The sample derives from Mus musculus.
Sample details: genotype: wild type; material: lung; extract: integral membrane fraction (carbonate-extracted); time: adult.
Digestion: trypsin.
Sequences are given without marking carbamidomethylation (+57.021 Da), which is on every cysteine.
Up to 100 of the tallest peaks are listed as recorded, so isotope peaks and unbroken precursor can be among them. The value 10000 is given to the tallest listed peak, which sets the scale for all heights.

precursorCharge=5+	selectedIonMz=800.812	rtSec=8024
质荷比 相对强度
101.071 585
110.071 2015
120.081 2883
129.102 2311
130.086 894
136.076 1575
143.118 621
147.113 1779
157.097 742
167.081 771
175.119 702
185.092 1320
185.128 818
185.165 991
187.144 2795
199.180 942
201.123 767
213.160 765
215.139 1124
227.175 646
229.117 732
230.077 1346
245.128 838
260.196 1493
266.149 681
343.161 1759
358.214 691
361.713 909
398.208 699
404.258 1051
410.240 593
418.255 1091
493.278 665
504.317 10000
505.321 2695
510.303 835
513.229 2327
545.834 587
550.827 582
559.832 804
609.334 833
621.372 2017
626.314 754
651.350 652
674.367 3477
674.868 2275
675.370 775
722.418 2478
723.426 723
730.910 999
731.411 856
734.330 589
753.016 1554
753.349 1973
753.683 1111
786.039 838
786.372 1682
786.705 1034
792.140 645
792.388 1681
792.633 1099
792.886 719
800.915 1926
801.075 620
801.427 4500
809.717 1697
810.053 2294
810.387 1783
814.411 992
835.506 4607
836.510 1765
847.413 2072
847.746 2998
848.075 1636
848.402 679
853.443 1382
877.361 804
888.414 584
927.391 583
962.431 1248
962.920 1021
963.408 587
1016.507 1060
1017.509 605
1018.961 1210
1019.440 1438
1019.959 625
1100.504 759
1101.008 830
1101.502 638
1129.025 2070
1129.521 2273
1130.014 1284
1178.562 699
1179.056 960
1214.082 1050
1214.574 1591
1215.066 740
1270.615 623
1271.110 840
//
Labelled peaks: immonium H (110.07); immonium F (120.08); y1-H2O (129.10); y1-NH3 (130.09); immonium Y (136.08); y1 (147.11); VG internal (157.10); PS-H2O internal (167.08); PS internal (185.09); IA internal (185.13); a2 (187.14); LL-CO internal (199.18); DI-CO internal (201.12); b2 (215.14); LL internal (227.18); DI internal (229.12); ND internal (230.08); PF internal (245.13); y2 (260.20); NDI internal (343.16); PFL internal (358.21); b6^2 (361.71); b7^2 (418.26); HELL internal (493.28); y4 (504.32); y4 iso1 (505.32); PSVND internal (513.23); b10-H2O^2 (550.83); b10^2 (559.83); b5 (609.33); PSVNDI internal (626.31); b12^2 (674.37); b12^2 iso1 (674.87); b12^2 iso2 (675.37); b6 (722.42); b6 iso1 (723.43); b13^2 (730.91); b13^2 iso1 (731.41); y19^3 (753.02); y19^3 iso1 (753.35); y19^3 iso2 (753.68); y20^3 (786.04); y20^3 iso1 (786.37); y20^3 iso2 (786.71); y21^3 (809.72); y21^3 iso1 (810.05); y21^3 iso2 (810.39); b7 (835.51); b7 iso1 (836.51); y22^3 (847.41); y22^3 iso1 (847.75); y22^3 iso2 (848.08); y22^3 iso3 (848.40); y7 (853.44); y8 (1016.51); y8 iso1 (1017.51); y18^2 (1100.50); y18^2 iso1 (1101.01); y18^2 iso2 (1101.50); y19^2 (1129.03); y19^2 iso1 (1129.52); y19^2 iso2 (1130.01); y20^2 (1178.56); y20^2 iso1 (1179.06); y21^2 (1214.08); y21^2 iso1 (1214.57); y21^2 iso2 (1215.07); y22^2 (1270.62); y22^2 iso1 (1271.11)
Leading candidate: TIKHELLPSVNDIIAVGPTHFYATNDHYFSDPFLK
Confidence in the match: very high, 99%
Mods: none
Calculated mass: 3999.0207 Da
Explained intensity: 77%
Bonds covered: 16 of 34
From protein: Serum paraoxonase/arylesterase 2 (Pon2, Q62086)
Residues: 157-191
Taxon: Mus musculus
Neutral mass: 3999.024 Da
Order taken from the database: T1-I2, K3-E5, P8-V10, N11-D12, P18-H27, F29-D31, P32-F33